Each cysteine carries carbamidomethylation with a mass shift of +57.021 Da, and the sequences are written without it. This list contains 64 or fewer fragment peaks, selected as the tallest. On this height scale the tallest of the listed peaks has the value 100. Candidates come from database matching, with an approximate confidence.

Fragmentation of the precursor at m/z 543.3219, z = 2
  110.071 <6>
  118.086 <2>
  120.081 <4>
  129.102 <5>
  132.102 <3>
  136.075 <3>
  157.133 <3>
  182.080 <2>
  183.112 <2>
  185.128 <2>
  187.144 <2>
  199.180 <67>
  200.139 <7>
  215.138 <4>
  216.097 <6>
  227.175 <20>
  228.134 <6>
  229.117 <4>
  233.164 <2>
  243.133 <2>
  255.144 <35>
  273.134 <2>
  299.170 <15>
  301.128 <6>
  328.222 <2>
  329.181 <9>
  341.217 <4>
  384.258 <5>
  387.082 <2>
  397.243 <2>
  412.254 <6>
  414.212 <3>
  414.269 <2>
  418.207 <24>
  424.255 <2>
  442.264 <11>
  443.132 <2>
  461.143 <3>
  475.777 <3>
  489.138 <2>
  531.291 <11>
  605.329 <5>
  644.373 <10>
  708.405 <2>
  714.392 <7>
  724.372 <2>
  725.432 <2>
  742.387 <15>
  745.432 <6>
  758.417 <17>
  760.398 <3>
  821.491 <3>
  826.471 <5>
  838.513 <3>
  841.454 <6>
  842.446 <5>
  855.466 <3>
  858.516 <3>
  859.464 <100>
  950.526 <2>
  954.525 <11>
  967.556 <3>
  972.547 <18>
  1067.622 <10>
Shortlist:
1) IITNLLYHV: 99%
Modifications: none | Elemental formula: C52H84N12O13 | Precursor error: +1.1 ppm | Bonds covered: 8 of 8 | Protein: Lysosomal acid glucosylceramidase (GBA1, P04062) | Protein positions: 406-414 | Residues the ladder does not order: none
What each peak is:
110.071,H immonium
118.086,y1
136.075,Y immonium
187.144,int IT-CO
199.180,a2
200.139,int NL-CO
215.138,int IT
216.097,int TN
227.175,b2
228.134,int NL
255.144,y2
273.134,int YH-CO
301.128,int YH
328.222,b3
329.181,int ITN
341.217,int NLL
414.212,int LYH
414.269,a4
418.207,y3
424.255,b4-H2O
442.264,b4
475.777,b8-H2O++
531.291,y4
644.373,y5
758.417,y6
841.454,y7-H2O
859.464,y7
972.547,y8

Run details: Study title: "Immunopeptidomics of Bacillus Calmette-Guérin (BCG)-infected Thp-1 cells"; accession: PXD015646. Sample details: organism: Homo sapiens infected with Mycobacterium bovis BCG; strain: THP-1; material: macrophage-like cells (PMA-differentiated); treatment: infection with BCG-GFP; extract: HLA class I-bound peptides (W6/32 immunoprecipitation); fraction: pooled odd HPLC fractions. Take into account that no protease digestion was applied to these peptides. MS/MS acquired on Orbitrap Fusion Lumos.